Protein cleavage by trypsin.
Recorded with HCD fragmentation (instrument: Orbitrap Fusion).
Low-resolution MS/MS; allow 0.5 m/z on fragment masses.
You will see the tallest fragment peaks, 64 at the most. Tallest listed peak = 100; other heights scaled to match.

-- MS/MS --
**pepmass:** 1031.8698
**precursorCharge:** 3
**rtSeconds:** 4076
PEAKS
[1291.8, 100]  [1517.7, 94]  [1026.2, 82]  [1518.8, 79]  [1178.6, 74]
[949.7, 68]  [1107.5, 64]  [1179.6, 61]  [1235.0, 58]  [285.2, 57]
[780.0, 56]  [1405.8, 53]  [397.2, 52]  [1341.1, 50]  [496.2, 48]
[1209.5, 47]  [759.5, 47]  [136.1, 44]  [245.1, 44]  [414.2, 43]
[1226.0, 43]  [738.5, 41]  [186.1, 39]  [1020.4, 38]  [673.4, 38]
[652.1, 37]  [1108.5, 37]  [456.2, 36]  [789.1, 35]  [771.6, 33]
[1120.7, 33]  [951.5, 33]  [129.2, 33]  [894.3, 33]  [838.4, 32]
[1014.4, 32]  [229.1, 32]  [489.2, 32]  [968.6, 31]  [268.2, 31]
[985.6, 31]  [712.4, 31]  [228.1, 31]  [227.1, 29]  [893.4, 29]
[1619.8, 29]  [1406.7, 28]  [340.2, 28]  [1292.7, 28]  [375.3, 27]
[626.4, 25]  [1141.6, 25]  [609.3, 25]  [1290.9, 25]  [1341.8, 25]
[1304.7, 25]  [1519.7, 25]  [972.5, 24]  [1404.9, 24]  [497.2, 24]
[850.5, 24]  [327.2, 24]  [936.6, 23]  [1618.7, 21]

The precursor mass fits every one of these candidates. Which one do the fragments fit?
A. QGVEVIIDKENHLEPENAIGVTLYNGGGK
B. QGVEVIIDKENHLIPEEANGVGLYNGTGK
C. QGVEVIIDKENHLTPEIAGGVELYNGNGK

C fits best. The counts of b and y ions that match are 12 for A, 13 for B and 24 for C.

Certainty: 99%
Peak annotations:
375.3 → y4
489.2 → y5
245.1 → y5²⁺
1107.5 → y11
1178.6 → y12
1291.8 → y13
1517.7 → y15
759.5 → y15²⁺
1618.7 → y16
1120.7 → y21²⁺
1235.0 → y23²⁺
1290.9 → y24²⁺
1341.1 → y25²⁺
186.1 → b2
285.2 → b3
414.2 → b4
626.4 → b6
738.5 → b13²⁺
789.1 → b14²⁺
129.2 → y1-H2O
268.2 → b3-NH3
397.2 → b4-NH3
609.3 → b6-NH3
949.7 → b17-H2O²⁺
893.4 → b16-NH3²⁺ or b16-H2O²⁺
894.3 → y8 or y25³⁺
1026.2 → precursor-H2O³⁺
136.1 → imm Y
1108.5 → y11 13C
1179.6 → y12 13C
1292.7 → y13 13C
1518.8 → y15 13C